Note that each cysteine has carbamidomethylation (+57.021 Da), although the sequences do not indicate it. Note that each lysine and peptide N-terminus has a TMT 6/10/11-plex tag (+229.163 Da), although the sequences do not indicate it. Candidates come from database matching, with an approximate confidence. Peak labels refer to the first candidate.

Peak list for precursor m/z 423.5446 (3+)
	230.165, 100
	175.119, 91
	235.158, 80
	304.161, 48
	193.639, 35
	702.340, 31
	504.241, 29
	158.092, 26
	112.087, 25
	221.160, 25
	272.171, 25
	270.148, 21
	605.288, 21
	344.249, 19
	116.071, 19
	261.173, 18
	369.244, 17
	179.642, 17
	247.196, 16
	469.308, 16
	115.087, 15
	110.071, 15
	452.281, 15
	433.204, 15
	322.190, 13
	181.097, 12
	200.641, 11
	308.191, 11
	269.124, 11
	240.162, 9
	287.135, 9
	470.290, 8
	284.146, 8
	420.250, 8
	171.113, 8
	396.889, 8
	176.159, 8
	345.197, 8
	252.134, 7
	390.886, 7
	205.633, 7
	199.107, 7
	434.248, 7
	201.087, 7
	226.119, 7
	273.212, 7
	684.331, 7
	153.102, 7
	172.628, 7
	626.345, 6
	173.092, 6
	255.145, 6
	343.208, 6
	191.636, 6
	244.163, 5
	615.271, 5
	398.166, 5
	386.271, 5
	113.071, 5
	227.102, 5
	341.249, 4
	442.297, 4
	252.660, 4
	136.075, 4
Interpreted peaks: {"112.087": "R-NH3 immonium", "158.092": "y1-NH3+", "171.113": "internal PT-CO", "173.092": "internal TA", "175.119": "y1+", "181.097": "internal PT-H2O", "193.639": "b1++", "199.107": "internal PT", "201.087": "internal AE", "235.158": "b2-H3PO4++", "284.146": "b2++", "287.135": "y2-NH3+", "304.161": "y2+", "386.271": "b1+", "390.886": "precursor-H3PO4+++", "433.204": "y3+", "434.248": "b6-H3PO4++", "469.308": "b2-H3PO4+", "504.241": "y4+", "605.288": "y5+", "684.331": "y6-H2O+", "702.340": "y6+"}
Plausible peptides:
  RT(+79.97)PTAEER (99%)
Calculated monoisotopic mass: 1267.6125 Da
Precursor mass error: -0.4 ppm
Explained intensity: 49%
Cleavages seen: 7 of 7
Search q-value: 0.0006
Taxon: Homo sapiens
Order taken from the database: none

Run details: Species sampled: Homo sapiens. The protein sample was treated with trypsin for digestion. The instrument in this experiment was Q Exactive.